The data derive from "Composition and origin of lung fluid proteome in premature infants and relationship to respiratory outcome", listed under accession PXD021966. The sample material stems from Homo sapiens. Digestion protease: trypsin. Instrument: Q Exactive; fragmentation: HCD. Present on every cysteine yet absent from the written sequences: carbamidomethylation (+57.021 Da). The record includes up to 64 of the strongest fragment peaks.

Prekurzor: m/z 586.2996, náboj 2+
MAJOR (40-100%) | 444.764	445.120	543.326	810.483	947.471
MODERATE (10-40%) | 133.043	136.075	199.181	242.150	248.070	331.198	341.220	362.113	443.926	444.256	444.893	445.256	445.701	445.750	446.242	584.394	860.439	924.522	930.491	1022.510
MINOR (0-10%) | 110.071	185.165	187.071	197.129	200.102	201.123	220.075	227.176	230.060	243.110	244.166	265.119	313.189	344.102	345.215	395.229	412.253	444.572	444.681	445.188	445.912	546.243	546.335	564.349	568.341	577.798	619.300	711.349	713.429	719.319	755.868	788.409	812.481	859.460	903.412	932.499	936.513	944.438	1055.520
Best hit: CSNPGIPIGTR
Assignment confidence: medium, 75%
Could also be: something unlisted - very low, 25%
Observed mass: 1170.585 Da
Explained peaks: a1 133.04; a2 220.08; b2-H2O 230.06; b2 248.07; b3-H2O 344.10; b3 362.11; y5 543.33; y7 713.43; y8 810.48; y9 924.52